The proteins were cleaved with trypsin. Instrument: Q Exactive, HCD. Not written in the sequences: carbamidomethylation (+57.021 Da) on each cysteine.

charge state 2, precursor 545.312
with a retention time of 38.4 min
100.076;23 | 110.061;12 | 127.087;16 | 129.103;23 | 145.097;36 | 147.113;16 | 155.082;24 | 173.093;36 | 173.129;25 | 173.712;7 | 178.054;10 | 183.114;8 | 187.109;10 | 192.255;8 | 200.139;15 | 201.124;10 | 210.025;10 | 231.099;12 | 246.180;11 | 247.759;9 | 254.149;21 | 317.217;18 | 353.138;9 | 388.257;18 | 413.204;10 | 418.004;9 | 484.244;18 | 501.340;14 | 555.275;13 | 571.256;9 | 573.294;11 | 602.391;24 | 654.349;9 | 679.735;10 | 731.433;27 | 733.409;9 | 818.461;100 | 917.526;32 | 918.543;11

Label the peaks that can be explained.
y1 147.113
y2 246.180
y3 317.217
y4 388.257
y5 501.340
y6 602.391
y7 731.433
y8 818.461
y9 917.526
b2 173.093
y1-H2O 129.103
b2-H2O 155.082
b3-H2O 254.149
a2 145.097
internal TV-CO 173.129
internal TV-H2O 183.114
internal VS 187.109
internal TV 201.124
internal ET 231.099

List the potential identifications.
ATVSETIAAVK
Reliability: 0.99

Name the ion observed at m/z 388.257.
Ion: y4. m/z: 388.257. Corresponds to the last 4 residues (AAVK), charge 1+.